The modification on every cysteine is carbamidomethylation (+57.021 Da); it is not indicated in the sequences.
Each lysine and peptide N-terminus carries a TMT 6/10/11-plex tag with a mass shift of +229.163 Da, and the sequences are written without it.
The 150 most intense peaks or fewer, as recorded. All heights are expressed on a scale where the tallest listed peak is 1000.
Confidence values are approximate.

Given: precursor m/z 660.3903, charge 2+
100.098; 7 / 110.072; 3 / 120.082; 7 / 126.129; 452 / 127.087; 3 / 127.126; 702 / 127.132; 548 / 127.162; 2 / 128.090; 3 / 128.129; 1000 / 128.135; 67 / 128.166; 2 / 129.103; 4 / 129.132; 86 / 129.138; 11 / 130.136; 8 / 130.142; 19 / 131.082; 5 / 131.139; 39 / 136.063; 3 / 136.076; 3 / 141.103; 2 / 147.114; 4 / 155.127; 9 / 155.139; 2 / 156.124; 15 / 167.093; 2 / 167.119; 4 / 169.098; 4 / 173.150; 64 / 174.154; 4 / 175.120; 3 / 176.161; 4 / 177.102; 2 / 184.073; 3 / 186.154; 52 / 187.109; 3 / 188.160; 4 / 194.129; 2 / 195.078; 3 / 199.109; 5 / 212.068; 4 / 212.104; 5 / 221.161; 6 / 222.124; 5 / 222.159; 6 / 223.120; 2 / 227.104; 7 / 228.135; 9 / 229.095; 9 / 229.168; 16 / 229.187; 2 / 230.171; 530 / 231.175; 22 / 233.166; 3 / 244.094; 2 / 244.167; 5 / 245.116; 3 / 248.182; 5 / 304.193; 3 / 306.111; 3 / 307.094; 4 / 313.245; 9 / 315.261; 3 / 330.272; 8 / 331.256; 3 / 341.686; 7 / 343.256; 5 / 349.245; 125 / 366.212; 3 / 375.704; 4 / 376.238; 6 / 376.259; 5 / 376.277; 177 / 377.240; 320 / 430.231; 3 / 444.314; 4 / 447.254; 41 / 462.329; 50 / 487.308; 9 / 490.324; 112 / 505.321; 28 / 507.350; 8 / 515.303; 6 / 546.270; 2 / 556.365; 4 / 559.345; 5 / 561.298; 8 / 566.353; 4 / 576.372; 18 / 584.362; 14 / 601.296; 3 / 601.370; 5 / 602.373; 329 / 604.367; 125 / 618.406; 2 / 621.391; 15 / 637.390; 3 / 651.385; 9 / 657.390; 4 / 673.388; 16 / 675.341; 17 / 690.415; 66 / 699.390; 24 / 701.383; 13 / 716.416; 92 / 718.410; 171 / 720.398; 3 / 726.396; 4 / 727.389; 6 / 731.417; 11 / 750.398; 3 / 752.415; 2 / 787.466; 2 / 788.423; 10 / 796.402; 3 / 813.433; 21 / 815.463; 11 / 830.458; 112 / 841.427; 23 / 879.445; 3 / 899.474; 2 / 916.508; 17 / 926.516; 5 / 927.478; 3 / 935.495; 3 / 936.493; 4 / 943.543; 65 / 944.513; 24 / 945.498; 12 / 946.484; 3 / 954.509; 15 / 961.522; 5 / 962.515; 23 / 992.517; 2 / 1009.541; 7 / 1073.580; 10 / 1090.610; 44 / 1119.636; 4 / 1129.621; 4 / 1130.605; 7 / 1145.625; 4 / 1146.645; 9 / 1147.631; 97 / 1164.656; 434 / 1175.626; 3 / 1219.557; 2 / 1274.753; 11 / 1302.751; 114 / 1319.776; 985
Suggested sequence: FINNPEK (prob. 0.99)
Mods: only the fixed ones; Chemical formula: C55[13C]8H100N12[15N]2O16; Monoisotopic mass: 1318.7651 Da; Precursor mass error: +0.7 ppm; Share of listed intensity explained: 82%; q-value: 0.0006; Protein: Chaperonin GroEL (groEL, Q0KDR7); Measured neutral mass: 1318.766 Da; Residues the ladder does not order: none
Peaks accounted for: immonium F 120.082, reporter 126.129, reporter 127.126, reporter 127.132, reporter 128.129, reporter 128.135, reporter 129.132, reporter 129.138, reporter 130.136, reporter 130.142, reporter 131.139, PE-CO internal 199.109, NP internal 212.104, PE internal 227.104, IN internal 228.135, NN internal 229.095, intact tag 230.171, intact tag iso1 231.175, a1 349.245, y1 376.277, b1 377.240, a2 462.329, y2-H2O 487.308, b2 490.324, y2 505.321, a3 576.372, y3-H2O 584.362, y3 602.373, b3 604.367, parent-H2O^2+ 651.385, a4 690.415, y4-NH3 699.390, b4-NH3 701.383, y4 716.416, b4 718.410, a5 787.466, y5-NH3 813.433, b5 815.463, y5 830.458, a6 916.508, y6-NH3 926.516, b6-NH3 927.478, y6 943.543, b6 944.513, parent 1319.776

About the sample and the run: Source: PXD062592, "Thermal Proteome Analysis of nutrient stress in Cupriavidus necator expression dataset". organism=Cupriavidus necator H16. Proteins were cut into peptides with trypsin. Instrument = Q Exactive. Multiply charged fragments may be listed at their singly charged m/z, since the data were charge-deconvoluted.